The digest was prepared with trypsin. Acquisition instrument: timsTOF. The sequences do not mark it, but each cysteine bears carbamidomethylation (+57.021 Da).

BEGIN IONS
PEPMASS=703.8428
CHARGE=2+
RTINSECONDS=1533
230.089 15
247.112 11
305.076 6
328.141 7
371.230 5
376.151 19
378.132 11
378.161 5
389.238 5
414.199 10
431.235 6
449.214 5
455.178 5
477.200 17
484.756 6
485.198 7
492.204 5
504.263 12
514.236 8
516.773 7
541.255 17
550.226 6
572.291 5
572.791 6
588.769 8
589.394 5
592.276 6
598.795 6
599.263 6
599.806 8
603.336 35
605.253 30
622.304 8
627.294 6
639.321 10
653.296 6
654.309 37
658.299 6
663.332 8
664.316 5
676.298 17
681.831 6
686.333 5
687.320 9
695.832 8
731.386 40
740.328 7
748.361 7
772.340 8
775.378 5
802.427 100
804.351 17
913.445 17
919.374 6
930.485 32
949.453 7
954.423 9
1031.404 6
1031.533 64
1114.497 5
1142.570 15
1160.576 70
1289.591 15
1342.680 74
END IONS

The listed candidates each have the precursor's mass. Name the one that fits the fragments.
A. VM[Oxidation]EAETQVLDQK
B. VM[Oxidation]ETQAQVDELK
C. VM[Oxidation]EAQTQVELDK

Candidate B. Matched b and y ion counts: 5 for A, 15 for B and 10 for C.

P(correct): 99%
Peak assignments:
247.112 → b2
371.230 → y3-H2O
376.151 → b3
378.132 → M[Oxidation]ET internal
389.238 → y3
414.199 → AQVD internal
477.200 → b4
504.263 → y4
603.336 → y5
605.253 → b5
654.309 → y11++
676.298 → b6
731.386 → y6
802.427 → y7
804.351 → b7
930.485 → y8
1031.533 → y9
1142.570 → y10-H2O
1160.576 → y10
1289.591 → y11-H2O